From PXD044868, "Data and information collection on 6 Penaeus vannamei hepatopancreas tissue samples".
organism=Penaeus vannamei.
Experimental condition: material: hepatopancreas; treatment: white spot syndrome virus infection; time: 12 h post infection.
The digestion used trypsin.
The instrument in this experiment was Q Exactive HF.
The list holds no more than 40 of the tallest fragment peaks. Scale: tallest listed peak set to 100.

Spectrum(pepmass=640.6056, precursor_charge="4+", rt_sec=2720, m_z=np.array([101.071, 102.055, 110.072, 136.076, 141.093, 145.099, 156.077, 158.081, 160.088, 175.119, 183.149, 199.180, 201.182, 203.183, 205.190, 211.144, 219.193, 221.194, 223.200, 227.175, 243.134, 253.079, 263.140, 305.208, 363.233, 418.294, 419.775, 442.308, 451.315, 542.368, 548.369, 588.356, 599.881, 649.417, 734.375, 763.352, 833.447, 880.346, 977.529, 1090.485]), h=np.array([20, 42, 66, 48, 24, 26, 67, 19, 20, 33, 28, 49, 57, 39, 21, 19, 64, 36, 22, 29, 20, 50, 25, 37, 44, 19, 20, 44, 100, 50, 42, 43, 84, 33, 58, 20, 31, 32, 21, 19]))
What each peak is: 451.315 -> y1+ | 442.308 -> y2++ | 542.368 -> y4++ | 599.881 -> y5++ | 649.417 -> y6++ | 227.175 -> b2+ | 763.352 -> b6+ | 199.180 -> a2+ | 101.071 -> immonium Q | 102.055 -> immonium E | 136.076 -> immonium Y
Top hit: LLEDEYLEEQVDSIK[iTRAQ8plex]K[iTRAQ8plex], probability 0.90
PTMs: an iTRAQ 8-plex tag on K15 and an iTRAQ 8-plex tag on K16
Calculated monoisotopic mass: 2558.3941 Da
Share of listed intensity explained: 34%
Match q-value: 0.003
Precursor neutral mass: 2558.393 Da